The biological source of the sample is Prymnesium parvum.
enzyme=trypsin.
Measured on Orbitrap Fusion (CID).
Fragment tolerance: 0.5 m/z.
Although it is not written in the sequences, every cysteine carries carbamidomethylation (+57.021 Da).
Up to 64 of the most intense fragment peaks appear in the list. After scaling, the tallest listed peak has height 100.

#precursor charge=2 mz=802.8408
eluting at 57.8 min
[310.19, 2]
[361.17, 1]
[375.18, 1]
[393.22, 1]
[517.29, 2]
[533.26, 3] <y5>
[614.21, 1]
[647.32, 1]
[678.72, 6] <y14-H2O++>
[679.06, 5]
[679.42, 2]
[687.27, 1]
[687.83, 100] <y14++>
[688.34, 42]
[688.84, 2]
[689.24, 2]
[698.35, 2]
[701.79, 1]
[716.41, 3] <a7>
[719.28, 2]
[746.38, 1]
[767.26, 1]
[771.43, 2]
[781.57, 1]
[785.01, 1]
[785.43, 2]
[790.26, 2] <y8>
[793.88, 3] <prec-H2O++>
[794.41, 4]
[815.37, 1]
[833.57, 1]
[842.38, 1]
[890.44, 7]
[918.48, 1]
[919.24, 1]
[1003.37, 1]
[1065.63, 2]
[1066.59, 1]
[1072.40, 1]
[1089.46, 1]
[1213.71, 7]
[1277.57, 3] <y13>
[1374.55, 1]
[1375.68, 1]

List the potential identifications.
TEPPDFGAAADGDADR - 99%

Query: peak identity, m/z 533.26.
m/z 533.26 is labelled y5, which refers to the last 5 residues (GDADR), charge 1+.